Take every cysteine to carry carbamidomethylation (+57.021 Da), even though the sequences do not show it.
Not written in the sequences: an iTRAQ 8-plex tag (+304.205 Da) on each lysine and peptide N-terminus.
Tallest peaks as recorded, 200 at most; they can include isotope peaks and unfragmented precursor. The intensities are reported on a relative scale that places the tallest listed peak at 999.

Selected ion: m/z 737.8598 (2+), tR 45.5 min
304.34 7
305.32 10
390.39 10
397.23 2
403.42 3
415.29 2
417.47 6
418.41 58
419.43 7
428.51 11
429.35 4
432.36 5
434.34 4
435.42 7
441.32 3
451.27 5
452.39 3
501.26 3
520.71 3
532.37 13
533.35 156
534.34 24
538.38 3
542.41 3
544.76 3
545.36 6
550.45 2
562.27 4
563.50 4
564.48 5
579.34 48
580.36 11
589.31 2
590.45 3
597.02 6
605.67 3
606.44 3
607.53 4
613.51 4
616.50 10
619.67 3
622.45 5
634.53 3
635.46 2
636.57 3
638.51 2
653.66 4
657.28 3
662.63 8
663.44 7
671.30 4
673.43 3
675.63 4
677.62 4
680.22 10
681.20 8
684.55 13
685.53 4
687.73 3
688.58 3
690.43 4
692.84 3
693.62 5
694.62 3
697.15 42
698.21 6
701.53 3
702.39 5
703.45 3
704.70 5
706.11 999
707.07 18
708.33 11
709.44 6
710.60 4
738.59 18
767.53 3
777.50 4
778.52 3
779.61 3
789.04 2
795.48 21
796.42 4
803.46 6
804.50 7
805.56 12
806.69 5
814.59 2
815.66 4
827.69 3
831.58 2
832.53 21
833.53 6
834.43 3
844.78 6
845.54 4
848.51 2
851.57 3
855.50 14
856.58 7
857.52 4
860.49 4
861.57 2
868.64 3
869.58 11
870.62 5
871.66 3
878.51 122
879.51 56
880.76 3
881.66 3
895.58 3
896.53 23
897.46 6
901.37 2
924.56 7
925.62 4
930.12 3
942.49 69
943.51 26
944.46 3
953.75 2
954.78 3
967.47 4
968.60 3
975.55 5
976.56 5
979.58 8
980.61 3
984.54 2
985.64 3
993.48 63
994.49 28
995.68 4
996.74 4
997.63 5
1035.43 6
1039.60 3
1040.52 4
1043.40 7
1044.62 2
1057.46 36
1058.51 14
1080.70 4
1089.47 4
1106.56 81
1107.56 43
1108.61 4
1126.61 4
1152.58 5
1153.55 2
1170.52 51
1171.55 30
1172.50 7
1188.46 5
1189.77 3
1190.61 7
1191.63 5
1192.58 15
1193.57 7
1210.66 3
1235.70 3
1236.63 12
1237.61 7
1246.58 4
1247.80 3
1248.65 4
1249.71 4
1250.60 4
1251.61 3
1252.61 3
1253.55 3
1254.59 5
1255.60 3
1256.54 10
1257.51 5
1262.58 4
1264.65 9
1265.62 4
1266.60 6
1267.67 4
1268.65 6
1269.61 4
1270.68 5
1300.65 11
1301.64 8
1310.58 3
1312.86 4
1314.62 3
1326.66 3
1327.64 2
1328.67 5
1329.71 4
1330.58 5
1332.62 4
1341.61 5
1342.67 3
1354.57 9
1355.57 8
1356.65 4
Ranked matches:
1. LDM[+15.9949]SEFQER (prob. 99%)
Modified residues: oxidation on M3; Elemental formula: C55[13C]7H99N16[15N]O22S; Monoisotopic mass: 1473.7076 Da; Precursor error: -1.8 ppm; Explained intensity: 22%; Cleavages seen: 4 of 8; Precursor neutral mass: 1473.705 Da
Peak labels:
579.34 y4+
795.48 y6+
942.49 y7+
1057.46 y8+
418.41 b1+
533.35 b2+
896.53 b5+
878.51 b5-H2O+
419.43 b1+ M+1
534.34 b2+ M+1
580.36 y4+ M+1
796.42 y6+ M+1
897.46 b5+ M+1
943.51 y7+ M+1
1058.51 y8+ M+1

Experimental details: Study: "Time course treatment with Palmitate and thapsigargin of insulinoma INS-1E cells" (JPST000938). Sample from Rattus rattus. Proteolysis: trypsin. Mass spectrometer: LTQ Orbitrap Velos. Fragmentation method: CID. Fragment tolerance: 0.5 m/z.